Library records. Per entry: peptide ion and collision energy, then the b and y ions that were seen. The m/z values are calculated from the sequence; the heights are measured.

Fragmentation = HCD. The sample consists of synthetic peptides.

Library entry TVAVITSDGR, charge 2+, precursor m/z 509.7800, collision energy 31
<peaks>
peak 818.437 1000 y8
peak 648.331 660 y6
peak 201.123 590 b2
peak 272.160 420 b3
peak 535.247 370 y5
peak 747.400 300 y7
peak 232.140 230 y2
peak 371.229 90 b4
peak 434.199 90 y4
peak 175.119 20 y1
peak 324.669 20 y6++
peak 347.167 20 y3
</peaks>

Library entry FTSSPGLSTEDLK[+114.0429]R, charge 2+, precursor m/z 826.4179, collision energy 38
<peaks>
peak 1229.648 1000 y10
peak 962.490 950 y7
peak 1132.596 500 y9
peak 530.341 480 y3
peak 875.458 350 y6
peak 249.123 290 b2
peak 175.119 260 y1
peak 1075.574 220 y8
peak 645.368 210 y4
peak 774.410 200 y5
peak 1403.713 150 y12
peak 417.257 110 y2
peak 1316.680 100 y11
peak 615.328 80 y10++
</peaks>

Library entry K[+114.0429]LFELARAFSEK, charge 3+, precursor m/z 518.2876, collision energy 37
<peaks>
peak 599.317 1000 y10++
peak 655.859 410 y11++
peak 147.113 320 y1
peak 921.515 310 y8
peak 1050.558 240 y9
peak 525.783 220 y9++
peak 808.431 220 y7
peak 1197.626 150 y10
peak 461.261 140 y8++
peak 276.155 100 y2
peak 363.187 100 y3
peak 356.229 50 b2
peak 1310.710 50 y11
peak 404.719 40 y7++
peak 737.394 40 y6
peak 510.256 30 y4
</peaks>

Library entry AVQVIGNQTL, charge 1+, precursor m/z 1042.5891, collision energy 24
<peaks>
peak 398.240 1000 b4
peak 810.447 890 b8
peak 511.324 770 b5
peak 645.357 720 y6
peak 911.495 600 b9
peak 299.171 280 b3
peak 872.484 250 y8
peak 682.388 240 b7
peak 744.425 240 y7
peak 568.345 230 b6
peak 532.273 160 y5
peak 361.208 80 y3
peak 475.251 70 y4
</peaks>

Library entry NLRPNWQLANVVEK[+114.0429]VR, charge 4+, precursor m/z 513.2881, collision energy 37
<peaks>
peak 645.368 1000 y4
peak 744.436 600 y5
peak 595.331 250 b5
peak 516.325 240 y3
peak 909.469 170 b7
peak 175.119 140 y1
peak 843.505 130 y6
peak 384.235 120 b3
peak 957.548 120 y7
peak 781.410 100 b6
peak 274.187 90 y2
peak 455.238 90 b7++
peak 511.780 80 b8++
peak 1028.585 80 y8
peak 391.209 70 b6++
peak 228.134 60 b2
peak 1207.633 50 b10
peak 547.299 40 b9++
peak 1093.590 40 b9
peak 372.722 30 y5++
peak 481.288 20 b4
peak 608.339 20 y14+++
peak 653.854 20 b11++
peak 1022.553 20 b8
peak 479.277 10 y7++
</peaks>

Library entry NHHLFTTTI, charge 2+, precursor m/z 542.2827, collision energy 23
<peaks>
peak 233.150 1000 y2
peak 476.735 494 b8++
peak 649.320 385 b5
peak 851.416 325 b7
peak 502.252 265 b4
peak 426.212 217 b7++
peak 334.197 205 y3
peak 750.368 193 b6
peak 132.102 181 y1
peak 952.464 157 b8
peak 435.245 133 y4
peak 252.109 96 b2
peak 375.688 96 b6++
peak 389.168 96 b3
peak 832.456 72 y7
peak 582.313 60 y5
</peaks>

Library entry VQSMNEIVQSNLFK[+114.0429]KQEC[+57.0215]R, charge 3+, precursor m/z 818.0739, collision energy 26
<peaks>
peak 1113.044 1000 y17++
peak 825.923 230 y12++
peak 228.134 220 b2
peak 1004.007 200 y15++
peak 882.465 160 y13++
peak 1069.528 140 y16++
peak 946.986 100 y14++
peak 776.388 80 y11++
peak 315.166 60 b3
peak 712.359 50 y10++
peak 592.251 30 y4
peak 720.346 30 y5
peak 962.484 30 y6
peak 1177.073 30 y18++
peak 335.150 20 y2
peak 802.376 20 b7
peak 1109.552 20 y7
peak 1336.679 20 y9
peak 1423.711 20 y10
peak 1551.770 20 y11
peak 175.119 10 y1
peak 464.192 10 y3
peak 555.280 10 y7++
peak 611.822 10 y8++
peak 689.292 10 b6
</peaks>

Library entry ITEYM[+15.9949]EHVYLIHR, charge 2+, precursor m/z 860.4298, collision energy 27
<peaks>
peak 701.409 1000 y5
peak 937.537 740 y7
peak 312.178 730 y2
peak 688.843 530 y10++
peak 803.888 520 y12++
peak 175.119 510 y1
peak 425.262 510 y3
peak 800.478 490 y6
peak 538.346 460 y4
peak 1066.579 450 y8
peak 753.364 390 y11++
peak 1019.450 370 b8
peak 920.382 290 b7
peak 1213.615 250 y9
peak 1408.682 200 b11
peak 1182.514 170 b9
peak 1295.598 170 b10
peak 607.311 160 y9++
peak 1545.741 130 b12
peak 344.182 120 b3
peak 507.245 110 b4
peak 1376.678 90 y10
peak 1505.721 70 y11
peak 654.280 50 b5
</peaks>

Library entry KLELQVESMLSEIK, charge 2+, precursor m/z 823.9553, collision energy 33
<peaks>
peak 260.197 1000 y2
peak 147.113 976 y1
peak 936.471 878 y8
peak 1035.539 756 y9
peak 476.271 708 y4
peak 371.229 683 b3
peak 1163.598 561 y10
peak 1276.682 561 y11
peak 807.428 512 y7
peak 1405.724 512 y12
peak 242.186 488 b2
peak 1058.555 415 b9
peak 1387.714 415 b12
peak 484.313 390 b4
peak 1518.808 342 y13
peak 711.440 317 b6
peak 1171.639 293 b10
peak 612.372 268 b5
peak 589.356 244 y5
peak 720.396 195 y6
peak 840.483 195 b7
peak 927.515 195 b8
peak 389.239 171 y3
peak 1258.671 171 b11
peak 464.261 98 b8++
peak 629.839 98 b11++
peak 586.323 73 b10++
peak 1500.798 73 b13
</peaks>

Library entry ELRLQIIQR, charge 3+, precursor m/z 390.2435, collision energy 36
<peaks>
peak 416.262 1000 y3
peak 303.178 700 y2
peak 175.119 600 y1
peak 529.346 390 y4
peak 640.378 260 b5
peak 399.235 160 b3
peak 463.798 100 y7++
peak 520.340 50 y8++
peak 657.404 50 y5
peak 753.462 30 b6
peak 770.488 30 y6
peak 208.634 20 y3++
</peaks>

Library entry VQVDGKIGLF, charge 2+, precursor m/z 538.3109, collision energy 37
<peaks>
peak 228.134 1000 b2
peak 166.086 400 y1
peak 749.419 340 y7
peak 848.488 290 y8
peak 634.392 240 y6
peak 279.170 60 y2
peak 577.371 60 y5
peak 327.203 50 b3
peak 449.276 50 y4
peak 336.192 20 y3
peak 442.230 20 b4
peak 797.452 20 b8
peak 375.213 10 y7++
peak 499.251 10 b5
peak 740.430 10 b7
peak 976.546 10 y9
</peaks>

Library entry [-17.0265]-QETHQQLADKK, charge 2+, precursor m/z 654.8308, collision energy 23
<peaks>
peak 275.208 1000 y2
peak 1034.454 930 b9
peak 147.113 210 y1
peak 534.793 200 y9++
peak 1162.549 200 b10
peak 830.473 150 y7
peak 479.188 130 b4
peak 607.247 130 b5
peak 848.390 130 b7
peak 919.427 130 b8
peak 484.270 120 y8++
peak 702.414 120 y6
peak 735.306 120 b6
peak 461.272 70 y4
peak 574.356 60 y5
peak 390.235 50 y3
</peaks>